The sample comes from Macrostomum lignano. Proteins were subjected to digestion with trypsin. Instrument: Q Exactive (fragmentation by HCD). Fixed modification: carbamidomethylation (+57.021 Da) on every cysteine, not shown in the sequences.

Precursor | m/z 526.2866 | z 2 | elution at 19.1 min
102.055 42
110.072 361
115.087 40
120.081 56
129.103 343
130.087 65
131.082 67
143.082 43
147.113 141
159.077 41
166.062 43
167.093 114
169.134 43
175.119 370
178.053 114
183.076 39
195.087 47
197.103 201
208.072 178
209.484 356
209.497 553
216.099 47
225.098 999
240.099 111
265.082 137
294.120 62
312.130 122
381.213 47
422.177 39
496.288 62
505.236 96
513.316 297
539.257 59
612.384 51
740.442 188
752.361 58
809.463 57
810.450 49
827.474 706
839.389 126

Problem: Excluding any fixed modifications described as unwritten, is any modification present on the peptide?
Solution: Nope.

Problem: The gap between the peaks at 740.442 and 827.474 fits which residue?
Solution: With a residue mass of 87.032, serine (S) matches the gap of 87.032.

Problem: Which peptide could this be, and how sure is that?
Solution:
  SHSQVPLQR, 0.99

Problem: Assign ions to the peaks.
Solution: 110.072 (immonium H) | 175.119 (y1) | 197.103 (a2) | 216.099 (int(SQ)) | 225.098 (b2) | 294.120 (b3-18) | 312.130 (b3) | 422.177 (b4-18) | 496.288 (y4-17) | 513.316 (y4) | 539.257 (b5) | 612.384 (y5) | 740.442 (y6) | 809.463 (y7-18) | 810.450 (y7-17) | 827.474 (y7)

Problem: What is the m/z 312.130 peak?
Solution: m/z 312.130 is due to b3, that is, the first 3 residues (SHS), charge 1+.

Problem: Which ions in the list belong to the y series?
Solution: y1, y4, y5, y6 and y7.